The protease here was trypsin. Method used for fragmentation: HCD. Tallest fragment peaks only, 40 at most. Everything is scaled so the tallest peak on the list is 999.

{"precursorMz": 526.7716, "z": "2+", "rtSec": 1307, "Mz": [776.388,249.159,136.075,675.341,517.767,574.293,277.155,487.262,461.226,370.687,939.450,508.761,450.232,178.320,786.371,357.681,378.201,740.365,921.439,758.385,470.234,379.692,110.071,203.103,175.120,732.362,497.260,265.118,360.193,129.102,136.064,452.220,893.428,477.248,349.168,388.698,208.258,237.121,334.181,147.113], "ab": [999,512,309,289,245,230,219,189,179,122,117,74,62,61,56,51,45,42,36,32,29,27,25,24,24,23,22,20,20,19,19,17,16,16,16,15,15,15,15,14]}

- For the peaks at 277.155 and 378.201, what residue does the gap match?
  Between the peaks lies a gap of 101.046, matching threonine (T), for which the residue mass is 101.048.

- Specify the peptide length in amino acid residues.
  Length: 9 residues.

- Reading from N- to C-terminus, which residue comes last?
  Arginine, symbol R.

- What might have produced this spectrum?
  1) LYTTSPNTR, probability 0.99

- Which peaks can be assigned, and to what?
  136.075: immonium Y | 175.120: y1 | 203.103: TT internal | 237.121: YT-CO internal | 249.159: a2 | 265.118: YT internal | 277.155: b2 | 360.193: b3-H2O | 378.201: b3 | 379.692: y7-H2O++ | 388.698: y7++ | 461.226: y8-H2O++ | 470.234: y8++ | 487.262: y4 | 517.767: parent-H2O++ | 574.293: y5 | 675.341: y6 | 776.388: y7 | 921.439: y8-H2O | 939.450: y8

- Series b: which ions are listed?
  b2 and b3.

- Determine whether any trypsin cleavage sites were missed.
  Zero.

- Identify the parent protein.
  RHTO0S06e05886g1_1 (RHTO0S_06e05886g, A0A061B268, Rhodotorula toruloides), residues 242 to 250.

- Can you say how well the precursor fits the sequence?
  The computed m/z is 526.7722; the error is therefore -1.1 ppm.